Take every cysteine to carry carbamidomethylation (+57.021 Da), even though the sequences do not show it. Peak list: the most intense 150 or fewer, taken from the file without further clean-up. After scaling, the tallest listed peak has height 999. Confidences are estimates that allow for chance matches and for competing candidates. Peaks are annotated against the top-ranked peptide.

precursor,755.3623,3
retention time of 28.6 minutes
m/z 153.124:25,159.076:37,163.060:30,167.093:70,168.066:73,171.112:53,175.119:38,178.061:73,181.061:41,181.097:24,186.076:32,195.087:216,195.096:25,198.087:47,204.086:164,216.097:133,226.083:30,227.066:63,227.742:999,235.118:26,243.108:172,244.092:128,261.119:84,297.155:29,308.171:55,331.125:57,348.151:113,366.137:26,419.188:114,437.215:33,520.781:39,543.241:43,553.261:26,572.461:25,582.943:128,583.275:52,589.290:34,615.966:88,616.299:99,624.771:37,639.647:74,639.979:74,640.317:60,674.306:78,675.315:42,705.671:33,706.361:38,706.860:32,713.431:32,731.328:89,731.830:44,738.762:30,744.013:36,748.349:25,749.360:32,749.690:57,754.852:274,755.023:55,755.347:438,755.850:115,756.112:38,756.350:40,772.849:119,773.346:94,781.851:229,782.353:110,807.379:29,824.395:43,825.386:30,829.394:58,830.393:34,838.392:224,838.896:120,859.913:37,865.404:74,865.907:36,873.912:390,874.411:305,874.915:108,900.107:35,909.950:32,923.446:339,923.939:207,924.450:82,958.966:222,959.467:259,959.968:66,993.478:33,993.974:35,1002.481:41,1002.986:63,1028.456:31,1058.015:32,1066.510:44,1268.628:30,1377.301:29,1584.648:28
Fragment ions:
m/z 261.119: y2
m/z 348.151: y3
m/z 419.188: y4
m/z 589.290: y6
m/z 195.087: b2
m/z 308.171: b3
m/z 437.215: b4
m/z 1028.456: b10
m/z 543.241: b11 2+
m/z 624.771: b12 2+
m/z 674.306: b13 2+
m/z 731.328: b14 2+
m/z 781.851: b15 2+
m/z 838.392: b16 2+
m/z 873.912: b17 2+
m/z 923.446: b18 2+
m/z 958.966: b19 2+
m/z 1002.481: b20 2+
m/z 1066.510: b21 2+
m/z 243.108: y2-H2O
m/z 244.092: y2-NH3
m/z 331.125: y3-NH3
m/z 772.849: b15-H2O 2+
m/z 829.394: b16-H2O 2+
m/z 865.404: b17-NH3 2+
m/z 993.478: b20-H2O 2+
m/z 167.093: a2
m/z 749.360: prec-H2O 3+
m/z 749.690: prec-NH3 3+
m/z 159.076: int. AS
m/z 171.112: int. AV
m/z 198.087: int. NT-H2O
m/z 216.097: int. NT
m/z 235.118: int. PH
m/z 731.830: b14 2+ isotope
m/z 773.346: b15-H2O 2+ isotope
m/z 782.353: b15 2+ isotope
m/z 838.896: b16 2+ isotope
m/z 865.907: b17-NH3 2+ isotope
m/z 874.411: b17 2+ isotope
m/z 874.915: b17 2+ 2nd isotope
m/z 959.467: b19 2+ isotope
m/z 959.968: b19 2+ 2nd isotope
m/z 993.974: b20-H2O 2+ isotope
m/z 1002.986: b20 2+ isotope
Matches:
1. GHLENEGGPHGYVNTLAVASQN: confident
Calculated monoisotopic mass: 2263.0618 Da
Mass error: +1.5 ppm
Bonds covered: 15 of 21
Measured neutral mass: 2263.065 Da
Residues whose order the peaks leave open: G1-H2, N5-H10

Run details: The protease used was trypsin. The data were collected using HCD fragmentation.